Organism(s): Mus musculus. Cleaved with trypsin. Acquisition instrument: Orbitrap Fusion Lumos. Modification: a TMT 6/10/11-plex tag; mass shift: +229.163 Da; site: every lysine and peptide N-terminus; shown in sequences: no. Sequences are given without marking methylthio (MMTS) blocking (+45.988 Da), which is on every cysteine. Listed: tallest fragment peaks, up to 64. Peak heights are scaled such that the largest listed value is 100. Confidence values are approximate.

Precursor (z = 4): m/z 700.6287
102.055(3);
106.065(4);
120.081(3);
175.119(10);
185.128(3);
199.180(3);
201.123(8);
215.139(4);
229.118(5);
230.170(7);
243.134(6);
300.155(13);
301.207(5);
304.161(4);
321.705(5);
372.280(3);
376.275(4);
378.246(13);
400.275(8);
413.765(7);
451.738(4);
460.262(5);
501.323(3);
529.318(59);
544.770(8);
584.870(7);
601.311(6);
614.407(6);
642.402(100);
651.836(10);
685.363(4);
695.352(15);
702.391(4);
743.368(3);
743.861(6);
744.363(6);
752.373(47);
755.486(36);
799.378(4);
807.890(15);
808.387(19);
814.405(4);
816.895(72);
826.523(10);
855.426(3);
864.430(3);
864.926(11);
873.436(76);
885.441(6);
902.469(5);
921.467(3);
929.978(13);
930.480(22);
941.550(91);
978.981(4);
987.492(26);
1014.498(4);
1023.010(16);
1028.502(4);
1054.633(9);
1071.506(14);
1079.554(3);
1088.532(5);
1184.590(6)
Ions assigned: 175.12 = y1 +R, 304.16 = y2 +E, 460.26 = y3 +R, 702.39 = y5 +IE, 902.47 = y7 +AE, 451.74 = y7²⁺, 1088.53 = y9 +GE, 544.77 = y9²⁺, 601.31 = y10²⁺ +L, 651.84 = y11²⁺ +T, 695.35 = y12²⁺ +S, 752.37 = y13²⁺ +N, 816.90 = y14²⁺ +Q(deam), 873.44 = y15²⁺ +I, 929.98 = y16²⁺ +I, 987.49 = y17²⁺ +D, 1023.01 = y18²⁺ +A, 1079.55 = y19²⁺ +L, 301.21 = b1 +A, 400.28 = b2 +V, 529.32 = b3 +E, 642.40 = b4 +I, 755.49 = b5 +L, 826.52 = b6 +A, 941.55 = b7 +D, 1054.63 = b8 +I, 685.36 = y5-NH3, 814.41 = y6-NH3, 885.44 = y7-NH3, 1071.51 = y9-NH3, 1184.59 = y10-NH3, 743.37 = y13-H2O²⁺, 743.86 = y13-NH3²⁺, 807.89 = y14-H2O²⁺, 808.39 = y14-NH3²⁺, 864.43 = y15-H2O²⁺, 864.93 = y15-NH3²⁺, 921.47 = y16-NH3²⁺, 978.98 = y17-NH3²⁺, 372.28 = a2, 501.32 = a3, 614.41 = a4, 185.13 = LA internal, 201.12 = VE-CO internal, 215.14 = TL internal, 229.12 = VE internal, 243.13 = EI internal, 300.16 = LAD internal, 102.06 = Imm-E, 230.17 = whole tag, 744.36 = y13-NH3²⁺ isotope, 930.48 = y16²⁺ isotope
Proposed peptide: AVEILADIIQ(deam)NSTLGEAEIERER, strong
Modified residues: deamidation on Q10 | Molecular formula: C117[13C]4H204N31[15N]O43 | Theoretical neutral mass: 2798.4865 Da | Precursor mass error: -0.3 ppm | Intensity explained: 93% | Bond coverage: 19 of 22 | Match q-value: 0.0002 | Protein's organism: Mus musculus